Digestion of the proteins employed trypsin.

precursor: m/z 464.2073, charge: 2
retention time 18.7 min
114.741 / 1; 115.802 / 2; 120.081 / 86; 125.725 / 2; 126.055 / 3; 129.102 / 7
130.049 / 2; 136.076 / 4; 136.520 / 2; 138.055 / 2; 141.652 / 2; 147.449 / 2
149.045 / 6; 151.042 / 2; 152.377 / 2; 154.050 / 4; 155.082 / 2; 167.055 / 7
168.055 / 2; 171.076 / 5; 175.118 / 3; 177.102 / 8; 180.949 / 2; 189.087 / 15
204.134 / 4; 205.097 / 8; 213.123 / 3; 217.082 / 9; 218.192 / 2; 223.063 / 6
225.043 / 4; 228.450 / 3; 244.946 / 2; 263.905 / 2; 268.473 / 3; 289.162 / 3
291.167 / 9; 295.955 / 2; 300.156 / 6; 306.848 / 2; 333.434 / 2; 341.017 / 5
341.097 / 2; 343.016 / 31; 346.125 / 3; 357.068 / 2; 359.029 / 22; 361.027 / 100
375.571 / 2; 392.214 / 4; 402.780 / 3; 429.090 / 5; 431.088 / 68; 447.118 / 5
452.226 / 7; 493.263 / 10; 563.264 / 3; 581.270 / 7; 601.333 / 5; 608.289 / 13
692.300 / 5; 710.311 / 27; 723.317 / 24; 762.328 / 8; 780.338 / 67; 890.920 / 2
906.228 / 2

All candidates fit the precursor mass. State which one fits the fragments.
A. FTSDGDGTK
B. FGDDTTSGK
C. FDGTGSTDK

B, FGDDTTSGK.

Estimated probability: 99%
Labelled peaks:
- imm F, 120.081
- y1-H2O, 129.102
- a2, 177.102
- y2, 204.134
- b2, 205.097
- y3, 291.167
- y4, 392.214
- y5, 493.263
- y6, 608.289
- y7, 723.317
- y8-H2O, 762.328
- y8, 780.338